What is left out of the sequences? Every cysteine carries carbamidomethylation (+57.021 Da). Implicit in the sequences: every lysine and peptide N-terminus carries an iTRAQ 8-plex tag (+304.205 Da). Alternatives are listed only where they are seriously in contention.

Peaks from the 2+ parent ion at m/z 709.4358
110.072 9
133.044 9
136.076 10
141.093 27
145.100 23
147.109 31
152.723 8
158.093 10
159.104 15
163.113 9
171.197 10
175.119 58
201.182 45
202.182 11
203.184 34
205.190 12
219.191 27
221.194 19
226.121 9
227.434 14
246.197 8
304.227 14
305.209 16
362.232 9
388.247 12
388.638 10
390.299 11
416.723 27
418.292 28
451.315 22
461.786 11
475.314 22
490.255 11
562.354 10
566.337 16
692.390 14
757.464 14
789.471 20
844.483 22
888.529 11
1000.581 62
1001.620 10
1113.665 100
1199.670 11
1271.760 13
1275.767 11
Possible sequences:
#1 LGVSGAVLLER	99%
Mods: only the fixed ones | Calculated monoisotopic mass: 1416.8607 Da | Mass error: -2.6 ppm | Intensity explained: 31% | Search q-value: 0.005 | Order not shown by the fragments: G5-A6, L9-E10
Assigned peaks: 175.119 is y1, 757.464 is y7, 844.483 is y8, 1000.581 is y10, 418.292 is b1, 475.314 is b2, 789.471 is b6, 888.529 is b7, 1001.620 is b8, 158.093 is y1-NH3, 390.299 is a1, 305.209 is cleaved tag

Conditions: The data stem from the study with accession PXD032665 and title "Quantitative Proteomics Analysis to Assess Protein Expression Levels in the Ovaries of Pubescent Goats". Biological source: Capra hircus. The sample: strain: Anhui white goat; material: ovary; itraq mix: prepubertal and pubertal ovaries. Peptides were generated by digestion with trypsin. These spectra were measured on Q Exactive HF.